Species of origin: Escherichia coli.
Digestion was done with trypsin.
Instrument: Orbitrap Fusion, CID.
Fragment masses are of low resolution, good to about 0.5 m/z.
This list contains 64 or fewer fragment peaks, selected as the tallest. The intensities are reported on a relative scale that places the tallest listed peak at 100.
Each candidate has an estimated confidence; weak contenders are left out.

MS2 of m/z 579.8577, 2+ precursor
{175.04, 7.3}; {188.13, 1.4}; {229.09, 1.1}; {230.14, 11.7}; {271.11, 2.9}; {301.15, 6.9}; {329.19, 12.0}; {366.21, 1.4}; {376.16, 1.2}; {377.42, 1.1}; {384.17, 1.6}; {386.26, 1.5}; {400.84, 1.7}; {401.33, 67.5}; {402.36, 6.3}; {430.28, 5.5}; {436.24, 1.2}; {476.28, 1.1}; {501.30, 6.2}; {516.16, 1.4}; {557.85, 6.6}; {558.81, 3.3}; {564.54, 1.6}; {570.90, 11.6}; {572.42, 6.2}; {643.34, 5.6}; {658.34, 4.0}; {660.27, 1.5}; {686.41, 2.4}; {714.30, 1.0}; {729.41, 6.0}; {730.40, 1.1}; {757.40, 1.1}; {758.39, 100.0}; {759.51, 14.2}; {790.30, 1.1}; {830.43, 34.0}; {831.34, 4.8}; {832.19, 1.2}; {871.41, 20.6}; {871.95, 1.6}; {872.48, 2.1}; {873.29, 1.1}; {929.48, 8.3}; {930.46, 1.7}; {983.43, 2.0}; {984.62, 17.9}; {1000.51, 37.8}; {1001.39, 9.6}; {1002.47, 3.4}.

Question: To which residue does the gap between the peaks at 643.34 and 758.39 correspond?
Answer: They sit 115.05 apart, and that matches aspartate (D) (residue mass 115.03).

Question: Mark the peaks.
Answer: 175.04 y(1)+ | 271.11 y(2)-NH3+ | 301.15 a(1)+ | 329.19 b(1)+ | 401.33 y(3)+ | 430.28 b(2)+ | 501.30 b(3)+ | 570.90 prec-H2O++ | 572.42 b(4)+ | 643.34 b(5)+ | 658.34 y(6)+ | 729.41 y(7)+ | 758.39 b(6)+ | 759.51 b(6)+ iso1 | 830.43 y(8)+ | 831.34 y(8)+ iso1 | 871.41 b(7)+ | 984.62 b(8)+

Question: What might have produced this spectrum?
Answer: {"(+229.16)-VTAAADILR": "99%"}

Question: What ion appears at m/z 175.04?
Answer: The signal at m/z 175.04 corresponds to y(1)+, namely the last residue (R), charge 1+.

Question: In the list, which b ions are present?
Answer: b1, b2, b3, b4, b5, b6, b7 and b8.

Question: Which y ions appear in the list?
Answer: y1, y3, y6, y7 and y8.

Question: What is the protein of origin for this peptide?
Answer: PhoH-like protein (ybeZ, P0A9K5), residues 56 to 64.